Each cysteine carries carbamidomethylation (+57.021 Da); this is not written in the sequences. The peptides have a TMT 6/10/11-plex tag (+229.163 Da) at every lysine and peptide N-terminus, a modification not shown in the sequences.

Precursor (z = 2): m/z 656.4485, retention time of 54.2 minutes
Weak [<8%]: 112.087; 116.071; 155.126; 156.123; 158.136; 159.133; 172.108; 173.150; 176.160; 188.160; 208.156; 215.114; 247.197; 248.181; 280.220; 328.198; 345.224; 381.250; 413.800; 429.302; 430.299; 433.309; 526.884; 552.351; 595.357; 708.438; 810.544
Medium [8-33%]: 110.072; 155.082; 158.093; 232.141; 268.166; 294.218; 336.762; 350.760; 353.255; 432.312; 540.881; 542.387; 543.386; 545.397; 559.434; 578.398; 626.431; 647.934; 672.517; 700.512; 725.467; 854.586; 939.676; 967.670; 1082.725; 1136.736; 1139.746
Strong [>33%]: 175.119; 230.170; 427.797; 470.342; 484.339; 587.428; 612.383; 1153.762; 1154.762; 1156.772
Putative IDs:
#1 KLPGIIGR, 99%
PTMs: only the fixed ones
Molecular formula: C55[13C]8H112N14[15N]2O13
Matched intensity: 48%
Protein: Histamine N-methyltransferase (HNMT, P50135)
Protein positions: 39-46
Neutral mass: 1310.882 Da
Assignments: 230.170 cleaved tag, 587.428 b1, 427.797 b4++, 612.383 y6, 175.119 y1, 484.339 b5++, 700.512 b2, 647.934 precursor-NH3++, 268.166 int(LPG), 725.467 y7, 939.676 a5, 854.586 b4, 540.881 b6++, 967.670 b5, 559.434 a1, 672.517 a2, 158.093 y1-NH3, 232.141 y2, 215.114 y2-NH3, 595.357 y6-NH3, 112.087 immonium R-NH3, 345.224 y3, 381.250 int(LPGI), 328.198 y3-NH3, 708.438 y7-NH3

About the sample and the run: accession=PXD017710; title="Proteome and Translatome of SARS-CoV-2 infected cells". Source species: Homo sapiens. Conditions of this sample: run type: fraction series; material: cells; fraction: 8. Digested with trypsin. These are HCD spectra acquired on Q Exactive HF.